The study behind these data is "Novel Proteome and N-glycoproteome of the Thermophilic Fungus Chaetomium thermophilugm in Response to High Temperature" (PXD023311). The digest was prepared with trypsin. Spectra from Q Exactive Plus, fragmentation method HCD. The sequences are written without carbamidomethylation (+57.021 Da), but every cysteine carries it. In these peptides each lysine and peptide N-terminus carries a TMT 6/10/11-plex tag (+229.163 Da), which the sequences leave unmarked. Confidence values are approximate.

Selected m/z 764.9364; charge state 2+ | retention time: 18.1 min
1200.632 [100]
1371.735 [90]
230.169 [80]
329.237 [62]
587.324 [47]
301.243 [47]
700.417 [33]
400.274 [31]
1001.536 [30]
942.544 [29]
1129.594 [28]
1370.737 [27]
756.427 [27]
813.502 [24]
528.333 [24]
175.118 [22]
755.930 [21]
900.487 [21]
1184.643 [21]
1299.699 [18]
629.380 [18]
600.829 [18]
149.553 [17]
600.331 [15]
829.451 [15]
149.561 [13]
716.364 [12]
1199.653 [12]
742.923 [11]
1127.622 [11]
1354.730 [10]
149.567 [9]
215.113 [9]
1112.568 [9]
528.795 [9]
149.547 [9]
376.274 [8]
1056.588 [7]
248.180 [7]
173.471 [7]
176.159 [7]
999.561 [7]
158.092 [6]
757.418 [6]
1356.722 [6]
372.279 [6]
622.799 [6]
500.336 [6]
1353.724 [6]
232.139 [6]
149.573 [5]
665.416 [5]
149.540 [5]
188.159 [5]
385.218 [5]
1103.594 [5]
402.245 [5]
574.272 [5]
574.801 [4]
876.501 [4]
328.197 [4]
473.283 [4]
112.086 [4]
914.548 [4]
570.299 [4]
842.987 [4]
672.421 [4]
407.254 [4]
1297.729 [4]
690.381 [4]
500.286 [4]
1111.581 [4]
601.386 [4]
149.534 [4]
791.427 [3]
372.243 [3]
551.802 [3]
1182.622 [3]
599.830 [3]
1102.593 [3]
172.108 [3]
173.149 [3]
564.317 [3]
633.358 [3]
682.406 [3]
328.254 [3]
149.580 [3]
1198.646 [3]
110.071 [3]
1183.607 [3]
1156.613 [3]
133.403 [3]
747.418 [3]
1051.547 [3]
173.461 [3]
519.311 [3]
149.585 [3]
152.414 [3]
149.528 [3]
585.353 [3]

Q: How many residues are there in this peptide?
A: It has 14 residues.

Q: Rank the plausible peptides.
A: VAQTALEGGAGIGR (99%)

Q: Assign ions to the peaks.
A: y1 (175.118), y2 (232.139), y4 (402.245), y5 (473.283), y7 (587.324), y8 (716.364), y9 (829.451), y10 (900.487), y11 (1001.536), y12 (1129.594), y13 (1200.632), b1 (329.237), b2 (400.274), b3 (528.333), b4 (629.380), b5 (700.417), b6 (813.502), b7 (942.544), b8 (999.561), b9 (1056.588), b10 (1127.622), b11 (1184.643), b12 (1297.729), y1-NH3 (158.092), y2-NH3 (215.113), y3-NH3 (328.197), y4-NH3 (385.218), y7-NH3 (570.299), y12-H2O (1111.581), y12-NH3 (1112.568), y13-H2O (1182.622), y13-NH3 (1183.607), b5-H2O (682.406), a1 (301.243), a2 (372.279), a3 (500.336), a4 (601.386), a5 (672.421), a7 (914.548), parent-H2O 2+ (755.930), parent-NH3 2+ (756.427), immonium R-NH3 (112.086), tag ion (230.169)

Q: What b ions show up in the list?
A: b1, b2, b3, b4, b5, b6, b7, b8, b9, b10, b11 and b12.

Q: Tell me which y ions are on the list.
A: y1, y2, y4, y5, y7, y8, y9, y10, y11, y12 and y13.

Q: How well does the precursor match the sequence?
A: Taking 764.9359 as the calculated m/z, the error equals +0.7 ppm.